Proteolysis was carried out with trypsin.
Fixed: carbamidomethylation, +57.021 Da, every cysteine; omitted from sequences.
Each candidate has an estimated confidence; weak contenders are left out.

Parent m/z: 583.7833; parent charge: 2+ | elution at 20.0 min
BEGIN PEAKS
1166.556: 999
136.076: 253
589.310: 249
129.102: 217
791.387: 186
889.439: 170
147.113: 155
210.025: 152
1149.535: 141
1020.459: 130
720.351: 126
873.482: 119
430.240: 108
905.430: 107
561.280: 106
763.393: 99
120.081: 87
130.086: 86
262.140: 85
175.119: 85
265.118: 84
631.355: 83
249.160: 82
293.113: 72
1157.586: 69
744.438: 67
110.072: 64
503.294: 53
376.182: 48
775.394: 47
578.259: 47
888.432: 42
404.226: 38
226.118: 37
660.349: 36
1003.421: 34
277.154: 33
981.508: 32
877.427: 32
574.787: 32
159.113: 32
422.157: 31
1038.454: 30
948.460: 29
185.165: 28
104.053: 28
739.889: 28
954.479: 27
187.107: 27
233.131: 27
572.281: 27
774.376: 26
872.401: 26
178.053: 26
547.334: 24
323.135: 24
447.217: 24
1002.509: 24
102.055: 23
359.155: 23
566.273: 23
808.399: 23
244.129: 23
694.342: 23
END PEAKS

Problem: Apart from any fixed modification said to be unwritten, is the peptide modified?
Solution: No, none.

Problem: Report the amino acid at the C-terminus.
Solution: Lysine (K)

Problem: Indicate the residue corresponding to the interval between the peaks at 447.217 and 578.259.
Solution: The peaks are 131.042 apart, matching methionine (M) with residue mass 131.040.

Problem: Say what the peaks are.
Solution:
147.11: y1+ +K
262.14: y2+ +D
376.18: y3+ +N
447.22: y4+ +A
578.26: y5+ +M
589.31: b5+
720.35: b6+ +M
791.39: b7+ +A
905.43: b8+ +N
1020.46: b9+ +D
129.10: y1-H2O+
130.09: y1-NH3+
244.13: y2-H2O+
359.16: y3-NH3+
572.28: b5-NH3+
1003.42: b9-NH3+
763.39: a7+
1166.56: prec+
104.05: M immonium
120.08: F immonium

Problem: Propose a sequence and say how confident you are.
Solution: RLFGDMANDK
Confidence: secure
Looks chimeric with: LYNNVMPASR [z=2] - y1+ 175.12, b2+ 277.15, y4+ 430.24, y5+ 561.28, y6+ 660.35, y8+ 888.43